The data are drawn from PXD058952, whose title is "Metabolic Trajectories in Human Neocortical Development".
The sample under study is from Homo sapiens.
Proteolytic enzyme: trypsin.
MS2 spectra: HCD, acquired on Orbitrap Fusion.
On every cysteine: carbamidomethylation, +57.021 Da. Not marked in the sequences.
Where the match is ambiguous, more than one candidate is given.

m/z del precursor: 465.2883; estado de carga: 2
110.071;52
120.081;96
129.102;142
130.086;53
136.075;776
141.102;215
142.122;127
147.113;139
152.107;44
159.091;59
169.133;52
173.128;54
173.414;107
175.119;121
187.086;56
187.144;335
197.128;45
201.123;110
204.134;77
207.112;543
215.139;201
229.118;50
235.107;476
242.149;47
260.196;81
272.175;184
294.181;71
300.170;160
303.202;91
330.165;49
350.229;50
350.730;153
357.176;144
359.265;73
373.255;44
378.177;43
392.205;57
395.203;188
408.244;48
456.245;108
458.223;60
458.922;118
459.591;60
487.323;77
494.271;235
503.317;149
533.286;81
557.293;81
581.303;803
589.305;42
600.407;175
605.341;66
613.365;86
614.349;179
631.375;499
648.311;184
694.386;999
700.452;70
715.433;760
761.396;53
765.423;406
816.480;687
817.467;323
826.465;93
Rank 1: LTDLQVIK [99%]
Monoisotopic mass: 928.5593 Da
Matched intensity: 26%
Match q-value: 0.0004
From protein: Nesprin-2 (SYNE2, Q8WXH0)
Precursor neutral mass: 928.562 Da
Annotated peaks: {"147.11": "y1", "260.20": "y2", "359.27": "y3", "487.32": "y4", "600.41": "y5", "715.43": "y6", "816.48": "y7", "215.14": "b2", "330.17": "b3", "129.10": "y1-H2O", "130.09": "y1-NH3", "197.13": "b2-H2O", "187.14": "a2", "357.18": "int(DLQ)", "456.25": "int(DLQV)", "458.22": "int(TDLQ)"}
Probable second peptide in the scan: YALSVGYR, 2+, precursor 464.75. Ions: y1 175.12, b2 235.11, y3 395.20, y4 494.27, y5 581.30, y6 694.39, y7 765.42